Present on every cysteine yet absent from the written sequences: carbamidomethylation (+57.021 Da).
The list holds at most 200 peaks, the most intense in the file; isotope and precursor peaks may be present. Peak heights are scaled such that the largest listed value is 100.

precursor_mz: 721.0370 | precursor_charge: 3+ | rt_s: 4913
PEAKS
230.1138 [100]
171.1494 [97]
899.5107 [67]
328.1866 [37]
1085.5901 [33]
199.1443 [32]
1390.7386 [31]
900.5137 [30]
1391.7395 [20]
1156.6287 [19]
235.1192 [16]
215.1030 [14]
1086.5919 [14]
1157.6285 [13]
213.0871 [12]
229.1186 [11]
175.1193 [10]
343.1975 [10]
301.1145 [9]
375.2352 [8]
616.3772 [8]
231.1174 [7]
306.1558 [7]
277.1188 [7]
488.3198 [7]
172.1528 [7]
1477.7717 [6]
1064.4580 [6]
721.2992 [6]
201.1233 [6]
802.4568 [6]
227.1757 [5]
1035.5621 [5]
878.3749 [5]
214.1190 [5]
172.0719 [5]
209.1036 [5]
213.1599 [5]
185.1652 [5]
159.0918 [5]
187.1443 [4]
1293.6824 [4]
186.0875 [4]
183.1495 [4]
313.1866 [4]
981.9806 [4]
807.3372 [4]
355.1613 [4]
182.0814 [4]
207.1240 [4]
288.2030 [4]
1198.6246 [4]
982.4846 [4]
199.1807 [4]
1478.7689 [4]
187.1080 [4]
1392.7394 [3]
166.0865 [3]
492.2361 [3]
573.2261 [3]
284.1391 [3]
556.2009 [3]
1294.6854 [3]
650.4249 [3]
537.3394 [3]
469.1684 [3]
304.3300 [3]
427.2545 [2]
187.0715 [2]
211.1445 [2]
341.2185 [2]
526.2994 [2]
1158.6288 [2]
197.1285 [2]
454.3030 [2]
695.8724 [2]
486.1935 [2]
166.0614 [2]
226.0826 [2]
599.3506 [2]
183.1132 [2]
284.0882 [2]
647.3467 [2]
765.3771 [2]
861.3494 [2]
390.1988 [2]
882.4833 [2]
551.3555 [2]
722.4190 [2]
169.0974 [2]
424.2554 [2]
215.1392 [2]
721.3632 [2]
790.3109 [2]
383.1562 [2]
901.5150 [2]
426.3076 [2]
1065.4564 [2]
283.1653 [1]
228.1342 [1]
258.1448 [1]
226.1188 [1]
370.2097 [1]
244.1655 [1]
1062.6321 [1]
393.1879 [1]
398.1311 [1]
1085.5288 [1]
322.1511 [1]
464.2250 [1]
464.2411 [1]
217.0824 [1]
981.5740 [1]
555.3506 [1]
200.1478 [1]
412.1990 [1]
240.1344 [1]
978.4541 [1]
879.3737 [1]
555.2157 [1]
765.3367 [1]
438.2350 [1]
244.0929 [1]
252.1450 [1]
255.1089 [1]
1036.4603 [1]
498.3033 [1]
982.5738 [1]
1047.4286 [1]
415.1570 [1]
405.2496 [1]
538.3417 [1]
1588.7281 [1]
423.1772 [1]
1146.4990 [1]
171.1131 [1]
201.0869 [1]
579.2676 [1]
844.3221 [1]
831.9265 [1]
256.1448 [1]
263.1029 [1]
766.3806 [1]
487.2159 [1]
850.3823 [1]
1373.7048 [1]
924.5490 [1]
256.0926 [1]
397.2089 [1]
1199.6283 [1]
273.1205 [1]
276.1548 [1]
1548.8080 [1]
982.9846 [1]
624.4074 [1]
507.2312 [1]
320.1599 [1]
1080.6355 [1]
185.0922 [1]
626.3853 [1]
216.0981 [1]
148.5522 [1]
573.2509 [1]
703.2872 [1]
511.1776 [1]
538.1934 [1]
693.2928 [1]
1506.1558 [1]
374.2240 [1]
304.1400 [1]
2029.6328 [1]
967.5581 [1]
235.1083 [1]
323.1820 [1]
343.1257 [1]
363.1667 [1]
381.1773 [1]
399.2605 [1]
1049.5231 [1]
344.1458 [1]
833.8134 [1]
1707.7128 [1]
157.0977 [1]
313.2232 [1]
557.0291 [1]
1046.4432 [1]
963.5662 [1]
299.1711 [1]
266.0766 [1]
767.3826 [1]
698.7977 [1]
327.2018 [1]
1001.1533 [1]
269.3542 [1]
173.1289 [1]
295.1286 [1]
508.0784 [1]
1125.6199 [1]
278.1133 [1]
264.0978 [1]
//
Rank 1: VVNGENASPHAWPWQISLR (confident)
Modified residues: none; Calculated mass: 2160.0865 Da; Precursor error: +1.2 ppm; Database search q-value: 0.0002; Measured neutral mass: 2160.089 Da; Order taken from the database: none
Peak identities: a2 (171.15), y7 (899.51), y8 (1085.59), b2 (199.14), y11 (1390.74), y7 13C (900.51), y11 13C (1391.74), y9 (1156.63), int(PH) (235.12), y8 13C (1086.59), y9 13C (1157.63), y1 (175.12), int(NGE) (301.11), y3 (375.24), y5 (616.38), int(PHA) (306.16), y4 (488.32), a2 13C (172.15), y12 (1477.77), int(IS) (201.12), y6 (802.46), int(VN) (214.12), int(NG) (172.07), int(HA) (209.10), immonium W (159.09), y10 (1293.68), int(NA) (186.09), b3 (313.19), y17^2 (981.98), int(PH-CO) (207.12), y2 (288.20), y17^2 13C (982.48), y12 13C (1478.77), y11 13C2 (1392.74), int(PHAW) (492.24), int(WP) (284.14), y10 13C (1294.69), int(GE) (187.07), y9 13C2 (1158.63), y11^2 (695.87), int(EN-H2O) (226.08), y5-NH3 (599.35), int(IS-H2O) (183.11), y10^2 (647.35), y7-NH3 (882.48), y7 13C2 (901.52), b4 (370.21), int(ASPH) (393.19), int(SPH) (322.15), b2 13C (200.15), int(PWQ) (412.20), int(EN) (244.09), int(NAS-H2O) (255.11), int(NGEN) (415.16), y14^2 (831.93), int(WP-CO) (256.14), y11-NH3 (1373.70), int(NAS) (273.12), y13 (1548.81), y17^2 13C2 (982.98), int(SP) (185.09), int(EN-CO) (216.10), int(SPH-H2O) (304.14), int(SP-CO) (157.10), int(IS-CO) (173.13)

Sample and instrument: The protease used was trypsin. The experiment used Q Exactive as its mass spectrometer.